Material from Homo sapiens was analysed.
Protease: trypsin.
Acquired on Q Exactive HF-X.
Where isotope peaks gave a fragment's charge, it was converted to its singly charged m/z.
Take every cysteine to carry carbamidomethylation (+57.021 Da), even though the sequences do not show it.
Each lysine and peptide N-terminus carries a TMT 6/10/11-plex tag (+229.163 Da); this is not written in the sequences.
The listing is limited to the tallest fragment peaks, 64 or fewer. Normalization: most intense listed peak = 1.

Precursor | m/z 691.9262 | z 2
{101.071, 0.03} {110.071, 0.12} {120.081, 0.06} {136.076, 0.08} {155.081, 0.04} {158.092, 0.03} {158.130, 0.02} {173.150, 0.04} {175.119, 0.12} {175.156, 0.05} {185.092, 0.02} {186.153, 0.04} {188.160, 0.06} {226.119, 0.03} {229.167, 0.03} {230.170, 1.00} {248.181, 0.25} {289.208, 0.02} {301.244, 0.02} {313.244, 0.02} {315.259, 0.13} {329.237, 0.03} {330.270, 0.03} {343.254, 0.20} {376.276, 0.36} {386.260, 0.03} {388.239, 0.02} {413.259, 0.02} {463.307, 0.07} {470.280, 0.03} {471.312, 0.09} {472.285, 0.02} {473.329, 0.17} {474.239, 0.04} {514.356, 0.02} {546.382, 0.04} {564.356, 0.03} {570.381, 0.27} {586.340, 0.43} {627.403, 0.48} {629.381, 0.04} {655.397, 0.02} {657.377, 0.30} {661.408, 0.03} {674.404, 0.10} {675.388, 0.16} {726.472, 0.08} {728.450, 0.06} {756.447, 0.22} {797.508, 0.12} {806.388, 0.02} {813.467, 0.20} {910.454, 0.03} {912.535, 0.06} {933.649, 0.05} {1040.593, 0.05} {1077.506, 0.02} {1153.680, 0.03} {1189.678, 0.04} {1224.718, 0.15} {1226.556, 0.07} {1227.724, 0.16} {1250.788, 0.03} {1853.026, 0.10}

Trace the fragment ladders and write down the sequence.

The precursor ion (m/z 691.9262, charge 2+) has a neutral mass of 1381.838 Da.

The y ladder begins at 19.018 (water plus a proton) and is read from the C-terminus:
y1 376.276: +357.258 = K(+229.16)
y2 473.329: +97.053 = P
y3 570.381: +97.052 = P
y4 627.403: +57.022 = G
y5 726.472: +99.069 = V
y6 797.508: +71.036 = A
y7 912.535: +115.027 = D
y8 1040.593: +128.058 = Q
MH+ - last y ion: 342.25 = L/I with the terminal +229.16

b series | from N-terminus | start H+ (1.007):
b1 343.254: +342.247 = L/I with the terminal +229.16
b2 471.312: +128.058 = Q
b3 586.340: +115.028 = D
b4 657.377: +71.037 = A
b5 756.447: +99.070 = V
b6 813.467: +57.020 = G
How far from the last b ion to MH+ minus water? 551.37 = unidentified residues

For the matched peptide, LQDAVGPPK, the calculated mass is 1381.833 Da. Caveat: nothing in these steps tells L from I.

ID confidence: 95%
Peak labels:
mz,ion
376.276,y1
473.329,y2
570.381,y3
627.403,y4
726.472,y5
797.508,y6
912.535,y7
1040.593,y8
343.254,b1
471.312,b2
586.340,b3
657.377,b4
756.447,b5
813.467,b6
315.259,a1
629.381,a4
728.450,a5
155.081,GP internal
101.071,imm Q
230.170,tag ion